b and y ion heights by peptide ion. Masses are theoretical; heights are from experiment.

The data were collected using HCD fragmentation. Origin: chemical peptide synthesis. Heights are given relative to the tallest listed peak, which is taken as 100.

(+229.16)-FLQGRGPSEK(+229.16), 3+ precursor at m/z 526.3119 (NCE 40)
253.163	2	y2++
345.205	22	y4++
373.716	4	y5++
376.276	100	y1+
377.239	82	b1+
416.256	49	b5++
444.766	9	b6++
451.766	9	y6++
480.277	11	y7++
490.323	76	b2+
493.293	4	b7++
505.318	64	y2+
536.809	4	b8++
544.307	18	y8++
592.350	80	y3+
600.849	44	y9++
618.381	56	b3+
675.403	44	b4+
689.403	56	y4+
746.425	91	y5+
831.504	4	b5+
959.547	2	y7+
1087.606	4	y8+
1200.690	4	y9+
1201.653	4	b9+

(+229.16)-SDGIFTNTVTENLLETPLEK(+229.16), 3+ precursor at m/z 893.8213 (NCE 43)
317.202	4	b1+
376.276	53	y1+
432.229	31	b2+
489.251	26	b3+
505.318	40	y2+
602.335	80	b4+
618.402	25	y3+
715.455	100	y4+
749.403	71	b5+
816.503	24	y5+
850.451	32	b6+
945.545	10	y6+
964.494	37	b7+
1058.630	12	y7+
1065.541	23	b8+
1164.610	10	b9+

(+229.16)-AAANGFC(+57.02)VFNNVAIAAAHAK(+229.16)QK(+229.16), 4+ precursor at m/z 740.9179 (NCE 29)
301.207	2	b1+
372.244	1	b2+
376.276	9	y1+
428.271	2	y8+++
431.300	2	y3++
443.282	4	b3+
465.966	2	y9+++
466.818	5	y4++
489.645	4	y10+++
504.334	3	y2+
522.668	1	y11+++
535.348	11	y5++
557.324	5	b4+
560.682	1	y12+++
570.866	10	y6++
598.697	1	y13+++
606.385	18	y7++
614.346	18	b5+
641.903	35	y8++
647.719	3	y14+++
698.445	31	y9++
733.964	100	y10++
761.414	28	b6+
783.498	19	y11++
840.520	16	y12++
861.592	4	y3+
897.541	23	y13++
921.445	26	b7+
932.629	5	y4+
971.075	22	y14++
1020.513	25	b8+
1069.688	5	y5+
1100.625	4	y16++
1140.725	3	y6+
1167.582	8	b9+
1211.762	3	y7+
1281.625	4	b10+
1282.800	3	y8+
1466.921	1	y10+

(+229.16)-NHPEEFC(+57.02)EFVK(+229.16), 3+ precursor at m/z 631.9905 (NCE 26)
238.176	2	y2++
241.140	1	b2++
311.710	3	y3++
344.213	4	b1+
354.187	29	b4++
376.276	81	y1+
418.709	70	b5++
456.247	8	y5++
475.344	75	y2+
481.272	62	b2+
492.243	53	b6++
529.781	3	y6++
572.258	46	b7++
578.325	2	b3+
622.413	80	y3+
636.779	100	b8++
707.367	37	b4+
710.314	47	b9++
751.455	53	y4+
759.848	11	b10++
836.410	18	b5+
911.486	33	y5+
983.478	19	b6+
1058.554	13	y6+
1143.509	3	b7+
1187.597	9	y7+
1272.552	5	b8+
1316.639	1	y8+

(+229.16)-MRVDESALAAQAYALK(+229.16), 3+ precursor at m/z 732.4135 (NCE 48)
259.160	8	b2++
361.211	9	b1+
366.207	61	b4++
376.276	100	y1+
430.729	20	b5++
474.245	42	b6++
489.360	44	y2+
509.763	58	b7++
517.312	7	b2+
560.397	38	y3+
566.305	52	b8++
601.824	28	b9++
616.380	2	b3+
637.342	6	b10++
701.372	4	b11++
723.460	16	y4+
731.407	22	b4+
794.497	10	y5+
860.450	9	b5+
947.482	10	b6+
1018.519	21	b7+
1131.603	6	b8+
1202.640	5	b9+
1273.677	2	b10+

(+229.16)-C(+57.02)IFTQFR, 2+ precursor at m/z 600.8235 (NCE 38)
175.119	100	y1+
322.187	17	y2+
390.201	89	b1+
450.246	10	y3+
503.285	81	b2+
551.294	14	y4+
650.353	74	b3+
698.362	31	y5+
751.401	47	b4+
811.446	34	y6+
879.460	40	b5+
1026.528	14	b6+

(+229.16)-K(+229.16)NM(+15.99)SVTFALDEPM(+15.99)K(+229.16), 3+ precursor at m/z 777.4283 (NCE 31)
310.686	50	y3++
376.276	32	y1+
424.757	5	b3++
468.273	14	b4++
517.807	27	b5++
523.311	9	y2+
568.331	36	b6++
620.364	100	y3+
641.865	36	b7++
677.384	64	b8++
733.926	27	b9++
749.406	32	y4+
791.439	41	b10++
855.960	32	b11++
864.433	41	y5+
977.518	23	y6+
1034.607	5	b5+
1048.555	18	y7+
1195.623	9	y8+
1296.671	5	y9+

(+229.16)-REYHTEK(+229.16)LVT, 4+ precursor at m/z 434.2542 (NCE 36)
110.071	8	H immonium
120.066	15	y1+
219.134	3	y2+
258.161	2	b2++
272.484	5	b4+++
306.166	4	b5+++
349.180	15	b6+++
386.271	2	b1+
408.222	22	b4++
458.746	5	b5++
468.266	100	b7+++
505.961	44	b8+++
515.314	3	b2+
523.267	21	b6++
538.984	5	b9+++
701.896	2	b7++

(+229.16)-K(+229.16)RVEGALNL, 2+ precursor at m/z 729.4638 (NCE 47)
132.102	30	y1+
246.145	43	y2+
486.324	93	b4++
514.834	100	b5++
550.353	97	b6++
587.428	63	b1+
606.895	40	b7++
663.917	47	b8++
743.529	10	b2+
1028.662	40	b5+
1099.699	30	b6+

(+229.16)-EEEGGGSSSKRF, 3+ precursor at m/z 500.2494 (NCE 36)
166.086	15	y1+
312.677	19	y5++
356.193	20	y6++
359.213	17	b1+
413.214	15	y8++
450.282	22	y3+
488.255	100	b2+
537.314	52	y4+
617.298	50	b3+
624.346	70	y5+
674.319	38	b4+
711.378	27	y6+
731.341	38	b5+
768.400	29	y7+
788.362	63	b6+
875.394	16	b7+
882.443	22	y9+

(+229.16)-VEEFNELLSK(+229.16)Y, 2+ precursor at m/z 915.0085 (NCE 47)
329.239	74	b1+
458.281	100	b2+
539.339	20	y2+
587.324	99	b3+
626.371	29	y3+
734.392	43	b4+
739.455	11	y4+
848.435	64	b5+
852.539	4	y5+
977.478	59	b6+
981.582	2	y6+
1090.562	11	b7+

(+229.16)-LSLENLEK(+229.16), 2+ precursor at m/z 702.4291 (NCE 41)
343.254	87	b1+
376.276	100	y1+
430.286	94	b2+
505.318	52	y2+
543.370	38	b3+
618.402	31	y3+
672.413	71	b4+
732.445	41	y4+
786.456	72	b5+
861.488	28	y5+
899.540	26	b6+
974.572	14	y6+
1028.583	20	b7+
1061.604	35	y7+

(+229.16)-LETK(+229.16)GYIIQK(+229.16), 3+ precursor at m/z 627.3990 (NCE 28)
309.213	5	y3++
343.254	20	b1+
376.276	27	y1+
472.297	21	b2+
494.316	14	b5++
504.334	33	y2+
575.847	74	b6++
617.418	56	y3+
632.389	100	b7++
654.426	12	y7++
688.931	64	b8++
704.950	38	y8++
752.961	20	b9++
769.471	32	y9++
950.587	10	y6+

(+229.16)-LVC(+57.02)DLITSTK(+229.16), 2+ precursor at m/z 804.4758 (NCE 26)
343.254	79	b1+
376.276	32	y1+
442.323	63	b2+
477.323	22	y2+
564.355	33	y3+
602.353	16	b3+
665.403	72	y4+
717.380	100	b4+
778.487	36	y5+
830.464	34	b5+
891.571	72	y6+
943.548	38	b6+
1006.598	13	y7+
1044.596	14	b7+
1131.628	5	b8+
1166.629	34	y8+
1265.697	29	y9+